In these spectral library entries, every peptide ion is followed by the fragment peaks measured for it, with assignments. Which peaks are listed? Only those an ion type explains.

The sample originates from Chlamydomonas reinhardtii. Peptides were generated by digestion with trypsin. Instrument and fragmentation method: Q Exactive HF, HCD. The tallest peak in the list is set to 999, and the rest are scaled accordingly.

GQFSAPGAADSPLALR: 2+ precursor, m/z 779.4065
101.071 ... 70 "immonium Q"
120.081 ... 128 "immonium F"
127.087 ... 10 "int. PG-CO"
129.066 ... 60 "int. GA"
131.082 ... 12 "int. SA-CO"
141.066 ... 25 "int. SA-H2O"
155.081 ... 47 "int. PG"
158.093 ... 20 "a2"
159.077 ... 31 "int. SA"
169.061 ... 115 "b2-NH3"
175.119 ... 84 "y1"
183.150 ... 17 "int. PL-CO"
186.087 ... 456 "b2"
207.113 ... 18 "int. FS-CO"
211.145 ... 15 "int. PL"
217.097 ... 69 "int. FS-H2O"
226.119 ... 65 "int. APG"
235.107 ... 44 "int. FS"
288.134 ... 110 "int. FSA-H2O"
288.202 ... 24 "y2"
297.156 ... 40 "int. APGA"
306.143 ... 22 "int. FSA"
316.130 ... 12 "b3-NH3"
333.155 ... 82 "b3"
359.240 ... 23 "y3"
402.175 ... 27 "b4-H2O"
403.165 ... 16 "b4-NH3"
412.182 ... 55 "int. PGAAD"
420.185 ... 23 "b4"
463.233 ... 21 "a5"
473.215 ... 57 "b5-H2O"
491.226 ... 34 "b5"
534.296 ... 218 "y11(2+)"
569.378 ... 63 "y5"
569.811 ... 21 "y12(2+)"
656.409 ... 326 "y6"
771.438 ... 77 "y7"
842.473 ... 95 "y8"
913.509 ... 51 "y9"
970.530 ... 104 "y10"
1049.579 ... 23 "y11-H2O"
1050.562 ... 25 "y11-NH3"
1067.584 ... 999 "y11"
1138.620 ... 94 "y12"
1225.654 ... 91 "y13"
1372.721 ... 43 "y14"
Probability correct: 0.99

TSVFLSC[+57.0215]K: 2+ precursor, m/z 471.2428
120.081 ... 999 "immonium F"
129.102 ... 158 "y1-H2O"
130.086 ... 47 "y1-NH3"
133.043 ... 75 "immonium C(cam)"
147.112 ... 130 "y1"
161.092 ... 126 "a2"
171.076 ... 64 "b2-H2O"
189.086 ... 85 "b2"
270.144 ... 73 "b3-H2O"
307.143 ... 105 "y2"
394.177 ... 127 "y3"
507.260 ... 56 "y4"
654.325 ... 110 "y5"
753.395 ... 52 "y6"
Probability correct: 0.99

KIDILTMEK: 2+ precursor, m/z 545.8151
101.108 ... 72 "a1"
102.055 ... 41 "immonium E"
104.053 ... 78 "immonium M"
129.102 ... 999 "y1-H2O"
130.086 ... 132 "y1-NH3"
147.113 ... 161 "y1"
214.191 ... 38 "a2"
224.175 ... 30 "b2-H2O"
225.159 ... 32 "b2-NH3"
242.186 ... 36 "b2"
258.144 ... 119 "y2-H2O"
276.156 ... 92 "y2"
339.201 ... 22 "b3-H2O"
340.188 ... 21 "b3-NH3"
342.200 ... 62 "int. IDI"
357.212 ... 32 "b3"
407.194 ... 87 "y3"
416.214 ... 53 "y7-H2O(2+)"
442.302 ... 27 "a4"
443.249 ... 80 "int. DILT"
470.300 ... 19 "b4"
475.224 ... 19 "int. LTME"
508.244 ... 140 "y4"
537.301 ... 38 "precursor-NH3(2+)"
583.380 ... 20 "b5"
621.330 ... 80 "y5"
684.424 ... 27 "b6"
734.414 ... 75 "y6"
831.437 ... 31 "y7-H2O"
849.439 ... 253 "y7"
944.503 ... 23 "b8"
962.523 ... 150 "y8"
Probability correct: 0.99